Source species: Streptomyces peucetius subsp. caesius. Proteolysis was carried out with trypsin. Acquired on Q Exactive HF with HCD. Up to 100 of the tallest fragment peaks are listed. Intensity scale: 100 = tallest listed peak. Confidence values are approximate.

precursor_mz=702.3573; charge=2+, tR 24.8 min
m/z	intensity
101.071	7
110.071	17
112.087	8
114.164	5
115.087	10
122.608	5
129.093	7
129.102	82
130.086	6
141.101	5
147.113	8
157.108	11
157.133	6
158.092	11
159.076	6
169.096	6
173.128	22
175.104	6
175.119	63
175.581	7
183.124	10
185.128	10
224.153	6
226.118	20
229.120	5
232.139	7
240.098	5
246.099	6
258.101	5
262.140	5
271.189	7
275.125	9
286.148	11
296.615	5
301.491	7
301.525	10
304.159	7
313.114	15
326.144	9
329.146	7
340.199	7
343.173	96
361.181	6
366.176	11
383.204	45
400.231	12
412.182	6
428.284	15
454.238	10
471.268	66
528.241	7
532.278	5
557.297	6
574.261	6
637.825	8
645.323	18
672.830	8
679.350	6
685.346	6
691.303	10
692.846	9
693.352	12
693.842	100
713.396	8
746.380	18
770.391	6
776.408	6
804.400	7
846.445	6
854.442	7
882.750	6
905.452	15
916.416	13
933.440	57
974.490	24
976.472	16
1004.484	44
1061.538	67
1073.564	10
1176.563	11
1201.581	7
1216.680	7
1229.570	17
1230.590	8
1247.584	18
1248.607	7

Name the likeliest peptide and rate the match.
  RADGQYLEAPQR (99%)

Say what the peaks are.
* 101.07 = imm(Q)
* 112.09 = imm(R-NH3)
* 141.10 = internal-AP-CO
* 157.11 = y1-H2O
* 158.09 = y1-NH3
* 169.10 = internal-AP
* 175.12 = y1
* 226.12 = internal-PQ
* 286.15 = y2-NH3
* 326.14 = b3-NH3
* 343.17 = b3
* 383.20 = y3-NH3
* 400.23 = y3
* 454.24 = y4-NH3
* 471.27 = y4
* 693.35 = p-H2O²⁺
* 693.84 = p-NH3²⁺
* 713.40 = y6
* 776.41 = a7
* 804.40 = b7
* 905.45 = a8
* 916.42 = b8-NH3
* 933.44 = b8
* 1004.48 = b9
* 1061.54 = y9
* 1176.56 = y10